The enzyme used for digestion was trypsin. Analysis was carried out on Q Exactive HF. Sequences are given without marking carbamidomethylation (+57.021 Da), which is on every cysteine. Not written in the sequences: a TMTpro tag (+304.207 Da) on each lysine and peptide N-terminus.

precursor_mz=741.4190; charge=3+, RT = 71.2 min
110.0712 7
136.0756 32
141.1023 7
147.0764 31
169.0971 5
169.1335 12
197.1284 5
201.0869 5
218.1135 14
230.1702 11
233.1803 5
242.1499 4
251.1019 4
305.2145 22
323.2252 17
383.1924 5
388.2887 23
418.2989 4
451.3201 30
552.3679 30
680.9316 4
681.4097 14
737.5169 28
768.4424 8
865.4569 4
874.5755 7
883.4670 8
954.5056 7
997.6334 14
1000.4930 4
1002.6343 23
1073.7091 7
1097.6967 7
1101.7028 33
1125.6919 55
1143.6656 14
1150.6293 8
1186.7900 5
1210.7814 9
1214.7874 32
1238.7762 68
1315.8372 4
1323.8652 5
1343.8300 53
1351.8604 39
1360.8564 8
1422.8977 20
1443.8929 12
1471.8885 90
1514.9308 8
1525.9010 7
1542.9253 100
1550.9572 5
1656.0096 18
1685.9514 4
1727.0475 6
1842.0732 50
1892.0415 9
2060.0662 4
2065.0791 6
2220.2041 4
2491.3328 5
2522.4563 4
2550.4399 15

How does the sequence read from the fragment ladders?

The neutral mass of the precursor (m/z 741.4190, 3+) is 2221.235 Da.

b series, N-terminal residue first, counted from a proton (1.007):
b1 737.5169: +736.5096 = K(+304.21) with the terminal +304.21
b2 874.5755: +137.0586 = H
b3 1002.6343: +128.0588 = Q
b4 1101.7028: +99.0685 = V
b5 1214.7874: +113.0846 = L/I
b6 1343.8300: +129.0426 = E
b7 1471.8885: +128.0585 = Q
b8 1542.9253: +71.0368 = A
b9 1656.0096: +113.0843 = L/I
b10 1727.0475: +71.0379 = A
b11 1842.0732: +115.0257 = D
Interval from the last b ion to the full peptide (MH+ less H2O): 362.16 = a gap of unknown composition

Sequence with mass gaps: KHQVLEQALAD(362.16 Da). I and L are not distinguished.

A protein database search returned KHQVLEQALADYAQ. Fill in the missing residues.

YAQ weighs 362.159, for the gap of 362.16.
Peptide mass: 2221.235 Da (calculated).

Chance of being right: 99%
Ions assigned:
- 147.0764: y1 +Q
- 218.1135: y2 +A
- 737.5169: b1 +K
- 874.5755: b2 +H
- 1002.6343: b3 +Q
- 1101.7028: b4 +V
- 1214.7874: b5 +L
- 1343.8300: b6 +E
- 1471.8885: b7 +Q
- 1542.9253: b8 +A
- 1656.0096: b9 +L
- 1727.0475: b10 +A
- 1842.0732: b11 +D
- 201.0869: y2-NH3
- 1525.9010: b8-NH3
- 1073.7091: a4
- 1186.7900: a5
- 1315.8372: a6
- 1443.8929: a7
- 1514.9308: a8
- 110.0712: immonium H
- 136.0756: immonium Y
- 305.2145: cleaved tag